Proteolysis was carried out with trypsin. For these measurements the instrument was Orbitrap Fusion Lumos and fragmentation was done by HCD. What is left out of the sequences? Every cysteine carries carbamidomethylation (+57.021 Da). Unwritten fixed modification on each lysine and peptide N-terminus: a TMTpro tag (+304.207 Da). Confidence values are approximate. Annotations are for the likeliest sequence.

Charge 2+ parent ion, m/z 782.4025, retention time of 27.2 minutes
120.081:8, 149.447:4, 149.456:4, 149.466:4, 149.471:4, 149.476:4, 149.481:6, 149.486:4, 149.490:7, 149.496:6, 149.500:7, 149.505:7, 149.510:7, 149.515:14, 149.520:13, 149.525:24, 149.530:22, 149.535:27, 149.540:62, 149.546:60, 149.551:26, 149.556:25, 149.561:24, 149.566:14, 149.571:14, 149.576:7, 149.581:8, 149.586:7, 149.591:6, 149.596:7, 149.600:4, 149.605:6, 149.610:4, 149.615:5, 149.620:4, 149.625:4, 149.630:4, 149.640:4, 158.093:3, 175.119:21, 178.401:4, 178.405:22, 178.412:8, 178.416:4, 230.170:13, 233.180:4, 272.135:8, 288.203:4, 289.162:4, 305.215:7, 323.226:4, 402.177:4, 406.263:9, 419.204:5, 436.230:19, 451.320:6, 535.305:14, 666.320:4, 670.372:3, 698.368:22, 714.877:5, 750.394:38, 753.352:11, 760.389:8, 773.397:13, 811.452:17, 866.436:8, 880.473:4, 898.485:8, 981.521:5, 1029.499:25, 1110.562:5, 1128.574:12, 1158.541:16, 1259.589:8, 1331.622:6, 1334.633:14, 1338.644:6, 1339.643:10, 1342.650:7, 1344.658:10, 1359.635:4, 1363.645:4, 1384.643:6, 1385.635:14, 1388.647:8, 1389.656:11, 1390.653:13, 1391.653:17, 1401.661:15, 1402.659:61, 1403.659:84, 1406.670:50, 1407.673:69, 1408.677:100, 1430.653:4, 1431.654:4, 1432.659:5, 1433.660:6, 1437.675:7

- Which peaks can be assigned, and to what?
  175.12 (y1); 289.16 (y2); 436.23 (y3); 666.32 (y5); 753.35 (y6); 866.44 (y7); 1029.50 (y8); 1158.54 (y9); 406.26 (b1); 535.31 (b2); 698.37 (b3); 811.45 (b4); 898.49 (b5); 1128.57 (b7); 158.09 (y1-NH3); 272.14 (y2-NH3); 419.20 (y3-NH3); 880.47 (b5-H2O); 981.52 (b6-H2O); 1110.56 (b7-H2O); 670.37 (a3); 773.40 (precursor-H2O^2+); 120.08 (imm. F); 305.22 (intact tag)

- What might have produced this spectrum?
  {"TEYISTEFNR": 0.99}

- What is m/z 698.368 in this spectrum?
  The peak at m/z 698.368 is the ion b3, which here means the first 3 residues (TEY), charge 1+.

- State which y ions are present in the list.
  y1, y2, y3, y5, y6, y7, y8 and y9.

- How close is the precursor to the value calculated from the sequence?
  The deviation from the calculated m/z of 782.4023 is +0.2 ppm.

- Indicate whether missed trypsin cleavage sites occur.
  None present.